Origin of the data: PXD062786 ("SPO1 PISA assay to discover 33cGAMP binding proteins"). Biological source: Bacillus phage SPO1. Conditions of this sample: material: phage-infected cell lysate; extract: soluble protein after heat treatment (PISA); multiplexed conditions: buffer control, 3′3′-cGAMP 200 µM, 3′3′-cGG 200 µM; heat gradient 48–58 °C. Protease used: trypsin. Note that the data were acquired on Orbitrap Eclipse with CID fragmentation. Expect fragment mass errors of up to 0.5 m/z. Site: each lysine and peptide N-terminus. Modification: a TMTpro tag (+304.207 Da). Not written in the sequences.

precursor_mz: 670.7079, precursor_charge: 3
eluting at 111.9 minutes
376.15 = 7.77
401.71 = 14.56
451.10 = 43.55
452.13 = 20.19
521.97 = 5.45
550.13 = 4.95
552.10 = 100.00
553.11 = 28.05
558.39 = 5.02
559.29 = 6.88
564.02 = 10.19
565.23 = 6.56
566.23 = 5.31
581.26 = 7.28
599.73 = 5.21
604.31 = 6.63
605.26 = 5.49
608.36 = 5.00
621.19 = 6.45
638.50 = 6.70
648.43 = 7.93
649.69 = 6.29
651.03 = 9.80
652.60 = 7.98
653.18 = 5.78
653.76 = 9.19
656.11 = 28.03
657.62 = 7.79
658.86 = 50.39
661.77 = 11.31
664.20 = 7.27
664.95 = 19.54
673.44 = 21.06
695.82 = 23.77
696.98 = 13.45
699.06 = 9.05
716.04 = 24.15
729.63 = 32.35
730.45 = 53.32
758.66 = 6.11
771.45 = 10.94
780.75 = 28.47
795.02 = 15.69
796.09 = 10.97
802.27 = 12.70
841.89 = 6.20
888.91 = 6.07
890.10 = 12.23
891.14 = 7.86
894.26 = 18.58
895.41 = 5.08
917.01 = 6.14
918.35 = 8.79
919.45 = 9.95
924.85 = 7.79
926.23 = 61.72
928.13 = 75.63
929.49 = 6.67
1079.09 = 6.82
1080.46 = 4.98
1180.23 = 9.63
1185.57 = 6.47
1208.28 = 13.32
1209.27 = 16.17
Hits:
  FEDVVGQEHITK (0.99)
Modifications: only the fixed ones
Calculated monoisotopic mass: 2009.1079 Da
Mass error: -3.0 ppm
Fragment assignments: 451.10 y1; 552.10 y2; 802.27 y4; 401.71 y4++; 608.36 y8++; 657.62 y9++; 581.26 b2; 795.02 b4; 894.26 b5; 1208.28 b8; 673.44 b9++; 729.63 b10++; 780.75 b11++; 895.41 b5 13C